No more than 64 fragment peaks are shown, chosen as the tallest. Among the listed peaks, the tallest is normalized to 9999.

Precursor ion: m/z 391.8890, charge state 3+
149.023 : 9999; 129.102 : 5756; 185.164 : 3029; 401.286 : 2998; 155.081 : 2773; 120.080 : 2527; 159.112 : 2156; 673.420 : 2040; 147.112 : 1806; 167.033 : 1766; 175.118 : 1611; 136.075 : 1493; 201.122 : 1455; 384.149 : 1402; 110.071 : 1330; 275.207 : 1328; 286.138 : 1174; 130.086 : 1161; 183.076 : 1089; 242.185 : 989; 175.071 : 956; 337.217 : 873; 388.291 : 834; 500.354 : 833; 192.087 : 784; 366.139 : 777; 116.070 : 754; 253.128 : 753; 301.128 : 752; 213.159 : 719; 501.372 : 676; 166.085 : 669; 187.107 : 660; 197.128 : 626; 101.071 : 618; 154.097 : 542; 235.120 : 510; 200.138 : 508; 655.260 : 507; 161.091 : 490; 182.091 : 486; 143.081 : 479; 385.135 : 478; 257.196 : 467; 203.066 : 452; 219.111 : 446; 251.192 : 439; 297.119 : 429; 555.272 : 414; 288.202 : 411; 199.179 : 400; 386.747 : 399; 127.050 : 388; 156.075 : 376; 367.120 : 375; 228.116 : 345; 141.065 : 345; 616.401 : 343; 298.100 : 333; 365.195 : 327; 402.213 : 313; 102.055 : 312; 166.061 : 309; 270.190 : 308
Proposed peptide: QADSVGDILKK
Reliability: 99%
Modifications: none
Calculated mass: 1172.6401 Da
Mass error: +4.3 ppm
Backbone bonds with an ion: 7 of 10
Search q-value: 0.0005
Measured neutral mass: 1172.645 Da
Order taken from the database: Q1-S4
Fragment assignments: a(1) = 101.071, y(1)-H2O = 129.102, y(1)-NH3 = 130.086, y(1) = 147.112, b(2)-H2O = 182.091, b(2)-NH3 = 183.076, y(4) 2+ = 251.192, y(2)-H2O = 257.196, y(2) = 275.207, GDI internal = 286.138, b(3)-H2O = 297.119, b(3)-NH3 = 298.100, y(6) 2+ = 337.217, b(4)-H2O = 384.149, b(4)-NH3 = 385.135, y(7) 2+ = 386.747, y(3) = 388.291, y(4) = 501.372, y(5) = 616.401, b(7)-H2O = 655.260, y(6) = 673.420

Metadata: Digested with trypsin. The mass spectrometer used was Q Exactive, with HCD as the fragmentation method.